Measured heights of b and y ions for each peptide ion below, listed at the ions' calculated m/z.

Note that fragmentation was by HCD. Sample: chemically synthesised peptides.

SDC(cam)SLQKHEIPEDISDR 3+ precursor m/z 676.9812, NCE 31
175.1190 12 y1
203.0663 7 b2
363.0969 8 b3
377.1779 5 y3
416.1958 46 y7++
472.7378 2 y8++
478.7164 10 b8++
490.2620 12 y4
543.2377 66 b9++
599.7797 24 b10++
605.2889 14 y5
605.7886 4 y10++
648.3061 4 b11++
669.8361 2 y11++
733.8654 3 y12++
734.3315 12 y6
770.3408 3 b13++
790.4073 5 y13++
831.3843 100 y7
833.9234 10 y14++
913.9387 10 y15++
944.4683 12 y8
971.4521 3 y16++
1073.5110 7 y9
1085.4680 8 b9
1198.5521 12 b10
1210.5698 5 y10

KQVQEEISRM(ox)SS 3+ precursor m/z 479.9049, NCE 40
106.0499 24 y1
257.1608 18 b2
356.2292 51 b3
484.2878 19 b4
583.2504 100 y5
613.3304 24 b5
696.3345 50 y6
742.3730 38 b6

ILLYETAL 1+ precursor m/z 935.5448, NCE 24
132.1019 1 y1
203.1390 2 y2
227.1754 14 b2
304.1867 8 y3
340.2595 34 b3
433.2293 13 y4
503.3228 22 b4
596.2926 37 y5
632.3654 55 b5
709.3767 17 y6
733.4131 47 b6
804.4502 100 b7
822.4608 3 y7

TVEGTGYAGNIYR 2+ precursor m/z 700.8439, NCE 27
201.1234 100 b2
330.1660 22 b3
338.1823 22 y2
387.1874 9 b4
451.2664 12 y3
488.2351 6 b5
565.3093 12 y4
600.7858 18 y11++
622.3307 64 y5
650.3200 13 y12++
693.3679 80 y6
856.4312 39 y7
913.4526 70 y8
1014.5003 23 y9
1071.5217 74 y10
1200.5643 84 y11

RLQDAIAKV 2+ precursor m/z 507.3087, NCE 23
118.0863 2 y1
246.1812 24 y2
292.6612 1 b5++
317.2183 13 y3
349.2032 3 b6++
384.7218 3 b7++
398.2510 1 b3
430.3024 1 y4
448.7693 9 b8++
501.3395 18 y5
513.2780 21 b4
584.3151 10 b5
616.3665 1 y6
697.3992 51 b6
768.4363 100 b7
896.5312 5 b8

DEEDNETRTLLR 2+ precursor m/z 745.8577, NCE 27
175.1190 22 y1
245.0768 8 b2
288.2030 4 y2
374.1194 2 b3
380.2454 12 y6++
401.2871 2 y3
501.7882 77 y8++
559.3016 21 y9++
623.8229 35 y10++
688.3442 100 y11++
732.2319 1 b6
759.4835 4 y6
989.3807 2 b8
1090.4283 1 b9
1203.5125 5 b10
1316.5964 16 b11

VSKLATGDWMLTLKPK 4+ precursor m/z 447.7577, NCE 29
147.1128 33 y1
244.1656 100 y2
293.6998 6 y5++
315.2027 5 b3
350.2418 8 y6++
372.2605 20 y3
415.7621 7 y7++
485.3446 20 y4
499.3239 5 b5
508.8017 11 y8++
534.6410 4 y14+++
563.6517 13 y15+++
586.3923 77 y5
594.8259 16 y10++
645.3497 12 y11++
680.8683 15 y12++
699.4763 67 y6
737.4103 26 y13++
772.4199 17 b8
830.5168 19 y7
958.4993 9 b9
1016.5961 6 y8
1089.5398 5 b10

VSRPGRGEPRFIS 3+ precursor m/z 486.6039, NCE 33
106.0499 22 y1
187.1077 7 b2
219.1339 6 y2
310.1818 3 y5++
327.1957 25 b6++
343.2088 15 b3
355.7065 4 b7++
420.2278 100 b8++
481.2643 37 y8++
546.8047 5 b10++
558.3015 77 y10++
619.3562 69 y5
636.3520 6 y11++
679.8680 4 y12++
805.4203 12 y7

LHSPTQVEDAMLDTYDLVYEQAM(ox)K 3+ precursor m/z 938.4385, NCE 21
147.1128 10 y1
251.1503 5 b2
294.1482 9 y2
365.1853 14 y3
493.2439 24 y4
539.7618 22 b10++
605.2820 11 b11++
622.2865 30 y5
661.8241 12 b12++
664.3413 5 b6
688.8237 5 y11++
719.3376 13 b13++
763.4097 9 b7
769.8614 29 b14++
785.3498 100 y6
851.3931 5 b15++
884.4182 35 y7
892.4523 9 b8
908.9066 37 b16++
965.4485 30 b17++
997.5023 19 y8
1007.4792 8 b9
1014.9828 32 b18++
1078.5164 11 b10
1096.5144 8 b19++
1112.5293 38 y9
1161.0358 10 b20++
1209.5569 20 b11
1275.5925 15 y10
1322.6409 11 b12
1437.6678 10 b13
1491.6672 16 y12
1604.7512 6 y13

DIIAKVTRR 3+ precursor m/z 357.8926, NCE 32
175.1190 16 y1
216.6375 1 y3++
229.1183 6 b2
266.1717 2 y4++
330.2192 16 y5++
331.2201 1 y2
342.2024 1 b3
365.7378 61 y6++
371.2289 1 b7++
422.2798 100 y7++
432.2677 5 y3
478.8218 2 y8++
531.3362 7 y4
659.4311 3 y5
730.4683 3 y6
741.4505 1 b7

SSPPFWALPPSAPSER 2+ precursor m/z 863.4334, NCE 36
175.1190 5 y1
369.1768 1 b4
420.7141 2 y8++
488.2463 5 y4
646.3155 3 y6
702.3246 1 b6
743.3682 8 y7
773.3617 3 b7
776.4014 14 y14++
840.4210 100 y8
886.4457 1 b8
953.5051 19 y9
1024.5422 20 y10
1210.6215 10 y11
1357.6899 3 y12
1454.7427 5 y13

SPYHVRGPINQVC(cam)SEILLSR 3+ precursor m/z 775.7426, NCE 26
175.1190 7 y1
185.0921 13 b2
243.1108 2 b4++
262.1510 8 y2
348.1554 7 b3
375.2350 11 y3
485.2143 13 b4
488.3191 14 y4
489.2579 11 y8++
504.2747 14 b9++
538.7921 4 y9++
561.2961 18 b10++
584.2827 13 b5
601.4032 18 y5
602.8214 3 y10++
625.3254 95 b11++
659.8428 2 y11++
674.8597 71 b12++
730.4457 11 y6
740.3839 11 b6
754.8750 20 b13++
764.9113 3 y13++
793.4219 4 y14++
797.4053 4 b7
817.4778 43 y7
862.9123 16 b15++
871.4725 30 y15++
919.4543 11 b16++
921.0067 34 y16++
975.9963 10 b17++
977.5084 100 y8
989.5362 45 y17++
1007.5421 9 b9
1032.5385 3 b18++
1071.0679 25 y18++
1076.5769 28 y9
1121.5851 8 b10
1204.6354 4 y10
1318.6783 4 y11
1348.7120 3 b12

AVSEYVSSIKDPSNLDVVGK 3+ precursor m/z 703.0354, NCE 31
147.1128 14 y1
171.1128 81 b2
204.1343 58 y2
258.1448 15 b3
303.2027 46 y3
387.1874 7 b4
402.2711 24 y4
464.7585 9 y9++
517.2980 16 y5
522.2720 6 y10++
550.2507 7 b5
586.3195 20 y11++
642.8615 4 y12++
649.3192 5 b6
686.3776 10 y13++
729.8936 55 y14++
744.4250 5 y7
779.4278 35 y15++
831.4570 6 y8
860.9594 34 y16++
925.4807 18 y17++
928.5098 79 y9
968.9968 100 y18++
1018.5309 3 y19++
1043.5367 36 y10
1171.6317 29 y11
1179.5892 3 b11
1284.7158 7 y12
1371.7478 6 y13
1458.7799 11 y14
1557.8483 2 y15